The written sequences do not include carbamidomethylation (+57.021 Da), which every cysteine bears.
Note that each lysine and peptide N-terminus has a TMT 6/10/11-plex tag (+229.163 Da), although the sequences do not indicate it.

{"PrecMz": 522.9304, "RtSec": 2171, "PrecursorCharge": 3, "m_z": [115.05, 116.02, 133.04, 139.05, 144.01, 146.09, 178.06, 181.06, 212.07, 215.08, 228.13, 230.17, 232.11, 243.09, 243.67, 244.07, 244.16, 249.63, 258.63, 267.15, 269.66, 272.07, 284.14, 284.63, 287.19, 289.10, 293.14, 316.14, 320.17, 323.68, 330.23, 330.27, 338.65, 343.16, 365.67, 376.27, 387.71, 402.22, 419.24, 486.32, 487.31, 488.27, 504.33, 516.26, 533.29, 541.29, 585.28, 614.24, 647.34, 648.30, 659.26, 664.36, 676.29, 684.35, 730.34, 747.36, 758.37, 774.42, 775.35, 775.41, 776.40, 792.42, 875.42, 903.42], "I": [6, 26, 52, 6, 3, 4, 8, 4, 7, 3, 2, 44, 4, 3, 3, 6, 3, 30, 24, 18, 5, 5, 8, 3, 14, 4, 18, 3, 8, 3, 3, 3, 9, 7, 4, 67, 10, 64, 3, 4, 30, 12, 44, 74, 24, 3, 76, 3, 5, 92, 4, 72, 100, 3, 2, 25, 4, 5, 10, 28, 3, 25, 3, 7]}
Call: GDNCVQCQK
Confidence in the match: firm
PTMs: only the fixed ones
Calculated mass: 1565.7696 Da
Error: -0.1 ppm
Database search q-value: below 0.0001
Protein: Rac GTPase-activating protein 1 (tum, Q9N9Z9)
Residues: 329-337
Measured neutral mass: 1565.769 Da
Stretches of unproven order: none
Peak labels: 133.04 -> imm(C(cam)), 228.13 -> VQ internal, 230.17 -> intact tag, 244.16 -> y(2)-NH3(2+), 287.19 -> b(1), 289.10 -> QC internal, 376.27 -> y(1), 402.22 -> b(2), 486.32 -> y(2)-H2O, 487.31 -> y(2)-NH3, 488.27 -> a(3), 504.33 -> y(2), 516.26 -> b(3), 647.34 -> y(3)-NH3, 648.30 -> a(4), 659.26 -> b(4)-NH3, 664.36 -> y(3), 676.29 -> b(4), 774.42 -> y(4)-H2O, 792.42 -> y(4), 875.42 -> a(6), 903.42 -> b(6)

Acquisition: The sample is from Drosophila melanogaster. Protease for the digest: trypsin. Fragmentation by HCD; spectra measured on Orbitrap Fusion.